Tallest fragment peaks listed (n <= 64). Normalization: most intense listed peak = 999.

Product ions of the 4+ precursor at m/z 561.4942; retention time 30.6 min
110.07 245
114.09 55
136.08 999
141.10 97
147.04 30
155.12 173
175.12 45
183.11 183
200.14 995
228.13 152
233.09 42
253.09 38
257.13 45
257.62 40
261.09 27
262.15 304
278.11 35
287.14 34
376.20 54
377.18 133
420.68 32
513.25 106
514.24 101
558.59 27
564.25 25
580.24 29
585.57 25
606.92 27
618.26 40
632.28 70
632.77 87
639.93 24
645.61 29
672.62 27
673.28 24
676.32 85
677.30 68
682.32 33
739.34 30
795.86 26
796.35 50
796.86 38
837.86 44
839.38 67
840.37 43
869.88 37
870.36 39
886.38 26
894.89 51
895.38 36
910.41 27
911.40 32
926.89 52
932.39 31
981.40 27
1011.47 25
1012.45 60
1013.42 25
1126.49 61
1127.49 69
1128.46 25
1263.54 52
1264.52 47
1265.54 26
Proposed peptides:
1. NIYNM(ox)NNVHDTAYYHN(deam)SR - 85%
2. NIYNM(ox)N(deam)NVHDTAYYHNSR - 5%
Localization is not certain.
Formula: C95H135N29O33S
Precursor error: -0.9 ppm
Matched intensity: 69%
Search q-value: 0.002
Species: Plasmodium falciparum
Measured neutral mass: 2241.948 Da
Fragment matches, taking the likeliest candidate:
110.07 245 imm(H)
114.09 55 ?
136.08 999 imm(Y)
141.10 97 ?
147.04 30 ?
155.12 173 ?
175.12 45 y1
183.11 183 ?
200.14 995 a2
228.13 152 b2
233.09 42 ?
253.09 38 internal HD
257.13 45 ?
257.62 40 y4++
261.09 27 ?
262.15 304 y2
278.11 35 internal YN
287.14 34 ?
376.20 54 ?
377.18 133 y3
420.68 32 y6++
513.25 106 ?
514.24 101 y4
558.59 27 ?
564.25 25 y9++
580.24 29 y14+++
585.57 25 ?
606.92 27 ?
618.26 40 y15+++
632.28 70 ?
632.77 87 y10++
639.93 24 ?
645.61 29 ?
672.62 27 y16+++
673.28 24 ?
676.32 85 ?
677.30 68 y5
682.32 33 y11++
739.34 30 ?
795.86 26 ?
796.35 50 y13++
796.86 38 ?
837.86 44 y14-CH4SO++
839.38 67 ?
840.37 43 y6
869.88 37 y14++
870.36 39 ?
886.38 26 ?
894.89 51 y15-CH4SO++
895.38 36 ?
910.41 27 ?
911.40 32 y7
926.89 52 y15++
932.39 31 ?
981.40 27 ?
1011.47 25 ?
1012.45 60 y8
1013.42 25 ?
1126.49 61 ?
1127.49 69 y9
1128.46 25 ?
1263.54 52 ?
1264.52 47 y10
1265.54 26 ?

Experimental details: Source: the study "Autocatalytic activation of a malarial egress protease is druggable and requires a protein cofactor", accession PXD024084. Origin (species): Plasmodium falciparum 3D7. Conditions of this sample: material: schizonts (in human erythrocytes); extract: anti-HA immunoprecipitate, SDS-PAGE gel band; fraction: gel band J. The digestion used trypsin. Peptides were fragmented with HCD and the spectra were recorded on Orbitrap Fusion Lumos.